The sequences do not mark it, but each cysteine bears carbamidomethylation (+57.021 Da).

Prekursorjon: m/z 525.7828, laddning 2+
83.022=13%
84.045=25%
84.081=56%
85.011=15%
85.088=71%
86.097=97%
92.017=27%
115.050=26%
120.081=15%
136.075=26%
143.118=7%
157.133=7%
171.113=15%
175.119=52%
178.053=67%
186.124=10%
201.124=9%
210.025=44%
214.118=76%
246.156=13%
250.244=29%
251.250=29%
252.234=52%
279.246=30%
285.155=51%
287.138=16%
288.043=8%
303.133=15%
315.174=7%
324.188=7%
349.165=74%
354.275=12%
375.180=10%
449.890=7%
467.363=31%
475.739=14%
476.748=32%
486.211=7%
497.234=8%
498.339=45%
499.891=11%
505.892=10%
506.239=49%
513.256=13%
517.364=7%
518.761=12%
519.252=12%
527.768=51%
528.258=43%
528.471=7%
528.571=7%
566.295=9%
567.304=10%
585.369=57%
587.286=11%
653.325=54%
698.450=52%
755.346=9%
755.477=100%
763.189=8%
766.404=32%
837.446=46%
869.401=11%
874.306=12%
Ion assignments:
ion	m/z
Imm-E-H2O	84.05
Imm-L/I	86.10
b1	115.05
Imm-Y	136.08
y1	175.12
a2	186.12
b2	214.12
b3	285.16
y4	566.30
y5	653.33
y6	766.40
y7	837.45
Likeliest peptide: (+43.01)-AVALSEVYR
Certainty: 0.85
Modifications: carbamylation on the N-terminus | Formula: C46H75N13O15 | Calculated mass: 1049.5506 Da | Precursor mass error: +0.5 ppm | Intensity explained: 28% | Backbone bonds with an ion: 6 of 8 | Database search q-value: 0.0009 | From protein: Phycobilisome 32.1 kDa linker polypeptide, phycocyanin-associated, rod 2 (cpcC2, P73204) | Taxon: Synechocystis sp.

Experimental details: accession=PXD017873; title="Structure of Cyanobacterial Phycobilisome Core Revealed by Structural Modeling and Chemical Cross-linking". The sample material stems from Synechocystis sp. PCC 6803 substr. GT-S. Sample details: treatment: BS3 chemical cross-linking. Cleavage enzyme: trypsin. Instrument | Q Exactive HF.